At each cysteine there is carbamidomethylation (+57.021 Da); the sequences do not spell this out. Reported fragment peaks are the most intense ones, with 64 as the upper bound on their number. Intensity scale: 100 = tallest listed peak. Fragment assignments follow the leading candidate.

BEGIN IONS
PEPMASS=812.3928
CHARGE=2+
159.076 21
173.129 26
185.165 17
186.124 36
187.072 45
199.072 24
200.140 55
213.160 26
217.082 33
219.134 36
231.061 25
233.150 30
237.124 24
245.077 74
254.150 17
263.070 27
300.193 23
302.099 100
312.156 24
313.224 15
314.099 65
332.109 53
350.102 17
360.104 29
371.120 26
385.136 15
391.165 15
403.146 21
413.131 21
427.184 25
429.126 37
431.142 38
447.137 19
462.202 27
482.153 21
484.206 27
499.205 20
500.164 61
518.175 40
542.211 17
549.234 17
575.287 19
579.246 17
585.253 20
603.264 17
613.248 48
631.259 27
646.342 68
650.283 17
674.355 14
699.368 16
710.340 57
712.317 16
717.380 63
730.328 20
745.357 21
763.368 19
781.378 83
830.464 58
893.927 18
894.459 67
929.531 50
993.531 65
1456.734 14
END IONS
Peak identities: {"233.150": "y2 +TL", "710.340": "y6", "781.378": "y7 +A", "894.459": "y8 +I", "993.531": "y9 +V", "187.072": "b2 +AD", "302.099": "b3 +D", "431.142": "b4 +E", "518.175": "b5 +S", "631.259": "b6 +I", "730.328": "b7 +V", "646.342": "y6-CH4SO", "717.380": "y7-CH4SO", "763.368": "y7-H2O", "830.464": "y8-CH4SO", "929.531": "y9-CH4SO", "413.131": "b4-H2O", "500.164": "b5-H2O", "613.248": "b6-H2O", "712.317": "b7-H2O", "159.076": "a2", "403.146": "a4", "603.264": "a6", "300.193": "int. SIV", "313.224": "int. IAK", "314.099": "int. DES-H2O", "332.109": "int. DES", "350.102": "int. M[+15.9949]DS", "360.104": "int. DDE", "391.165": "int. KM[+15.9949]D", "447.137": "int. DDES", "462.202": "int. AKM[+15.9949]D"}
Peptide call: ADDESIVIAKM[+15.9949]DSTL (99%)
Elemental formula: C67H114N16O28S
Bonds covered: 9 of 14
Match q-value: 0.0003
From protein: Protein disulfide-isomerase 2 (pdi-2, Q17770)
Position in protein: 411-425
Precursor neutral mass: 1622.771 Da

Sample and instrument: Origin (species): Caenorhabditis elegans. Proteolytic enzyme: chymotrypsin.